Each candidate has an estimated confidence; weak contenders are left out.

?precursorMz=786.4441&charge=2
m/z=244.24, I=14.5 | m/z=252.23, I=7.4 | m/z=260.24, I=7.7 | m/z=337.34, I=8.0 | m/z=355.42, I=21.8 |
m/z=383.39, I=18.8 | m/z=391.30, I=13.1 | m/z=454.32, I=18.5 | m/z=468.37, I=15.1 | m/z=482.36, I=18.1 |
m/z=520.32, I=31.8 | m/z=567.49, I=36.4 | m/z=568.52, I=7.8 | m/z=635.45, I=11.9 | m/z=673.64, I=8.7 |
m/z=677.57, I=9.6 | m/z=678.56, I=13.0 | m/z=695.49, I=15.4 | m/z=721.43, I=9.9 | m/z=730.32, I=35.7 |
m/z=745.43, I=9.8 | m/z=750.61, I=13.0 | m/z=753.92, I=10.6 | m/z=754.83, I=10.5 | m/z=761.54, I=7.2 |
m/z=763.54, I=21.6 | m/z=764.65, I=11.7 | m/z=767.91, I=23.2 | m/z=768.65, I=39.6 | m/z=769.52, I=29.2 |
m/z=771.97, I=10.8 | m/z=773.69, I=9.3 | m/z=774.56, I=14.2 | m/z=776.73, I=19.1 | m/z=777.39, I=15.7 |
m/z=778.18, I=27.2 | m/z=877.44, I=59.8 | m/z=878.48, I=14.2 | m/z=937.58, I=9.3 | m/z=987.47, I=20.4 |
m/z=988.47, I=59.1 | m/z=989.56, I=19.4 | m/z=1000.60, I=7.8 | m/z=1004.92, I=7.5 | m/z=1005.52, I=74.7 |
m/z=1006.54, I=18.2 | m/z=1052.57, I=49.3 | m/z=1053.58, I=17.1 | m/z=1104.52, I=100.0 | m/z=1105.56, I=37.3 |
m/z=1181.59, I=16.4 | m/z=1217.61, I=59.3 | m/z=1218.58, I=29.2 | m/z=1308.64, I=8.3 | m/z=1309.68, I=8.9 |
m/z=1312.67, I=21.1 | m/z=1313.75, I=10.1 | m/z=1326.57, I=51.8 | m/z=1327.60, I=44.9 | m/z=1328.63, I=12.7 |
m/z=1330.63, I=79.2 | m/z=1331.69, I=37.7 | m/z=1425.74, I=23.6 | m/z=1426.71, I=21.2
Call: IKLLVQNQDEMLK [confident, 99%]
Calculated monoisotopic mass: 1570.8753 Da; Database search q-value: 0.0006; Measured neutral mass: 1570.874 Da
Peak annotations: 260.24: y2, 391.30: y3, 520.32: y4, 635.45: y5, 877.44: y7, 1005.52: y8, 1104.52: y9, 1217.61: y10, 1330.63: y11, 730.32: y12^2, 355.42: b3, 468.37: b4, 567.49: b5, 695.49: b6, 937.58: b8, 1052.57: b9, 1181.59: b10, 1312.67: b11, 1425.74: b12, 987.47: y8-H2O, 988.47: y8-NH3, 337.34: b3-H2O, 677.57: b6-H2O, 678.56: b6-NH3, 777.39: prec-H2O^2, 568.52: b5 13C, 878.48: y7 13C, 989.56: y8-NH3 13C, 1006.54: y8 13C, 1053.58: b9 13C, 1105.56: y9 13C, 1218.58: y10 13C, 1313.75: b11 13C, 1331.69: y11 13C, 1426.71: b12 13C

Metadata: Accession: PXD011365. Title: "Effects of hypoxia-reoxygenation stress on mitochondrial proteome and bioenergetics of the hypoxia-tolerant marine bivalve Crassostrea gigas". The biological material was derived from Magallana gigas. The sample: material: gill mitochondria. Proteins were cut into peptides with trypsin. The peptide ions were fragmented by CID. Fragment tolerance: 0.5 m/z.